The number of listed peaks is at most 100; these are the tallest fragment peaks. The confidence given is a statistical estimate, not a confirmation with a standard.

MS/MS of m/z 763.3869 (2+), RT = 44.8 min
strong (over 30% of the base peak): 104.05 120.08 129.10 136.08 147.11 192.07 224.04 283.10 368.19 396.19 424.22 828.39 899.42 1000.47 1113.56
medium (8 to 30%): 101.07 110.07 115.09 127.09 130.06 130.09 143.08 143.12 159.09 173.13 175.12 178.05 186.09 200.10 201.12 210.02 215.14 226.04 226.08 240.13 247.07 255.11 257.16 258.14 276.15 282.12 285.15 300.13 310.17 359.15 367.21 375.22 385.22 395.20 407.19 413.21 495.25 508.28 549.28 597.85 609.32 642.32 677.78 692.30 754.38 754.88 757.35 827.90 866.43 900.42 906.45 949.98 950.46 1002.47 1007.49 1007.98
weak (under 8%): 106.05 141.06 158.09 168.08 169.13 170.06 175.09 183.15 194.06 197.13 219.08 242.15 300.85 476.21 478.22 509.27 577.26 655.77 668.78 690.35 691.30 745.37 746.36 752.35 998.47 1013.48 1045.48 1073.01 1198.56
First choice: QGGGILTAADFANYK
Confidence: confident
Not ruled out: none in contention
Modifications: none | Elemental formula: C68H104N18O22 | Backbone bonds with an ion: 12 of 14 | Measured neutral mass: 1524.759 Da
Assigned peaks:
y_1: 147.11
y_2: 310.17
y_3: 424.22
y_4: 495.25
y_5: 642.32
y_6: 757.35
y_7: 828.39
y_8: 899.42
y_9: 1000.47
y_10: 1113.56
b_2: 186.09
b_4: 300.13
b_5: 413.21
y_1-H2O: 129.10
y_1-NH3: 130.09
y_3-NH3: 407.19
y_4-NH3: 478.22
y_14-H2O^2: 690.35
b_2-H2O: 168.08
b_3-NH3: 226.08
b_4-H2O: 282.12
b_4-NH3: 283.10
b_5-H2O: 395.20
b_5-NH3: 396.19
b_6-H2O: 508.28
b_6-NH3: 509.27
b_10-H2O: 866.43
a_1: 101.07
a_2: 158.09
a_5: 385.22
precursor-H2O^2: 754.38
int AA-CO: 115.09
int AA: 143.08
int LT-H2O: 197.13
int LT: 215.14
int GGGI: 285.15
int TAAD: 359.15
imm. F: 120.08
imm. Y: 136.08
precursor-H2O^2 iso1: 754.88

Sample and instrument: Peptides were generated by digestion with trypsin. The instrument was Q Exactive HF.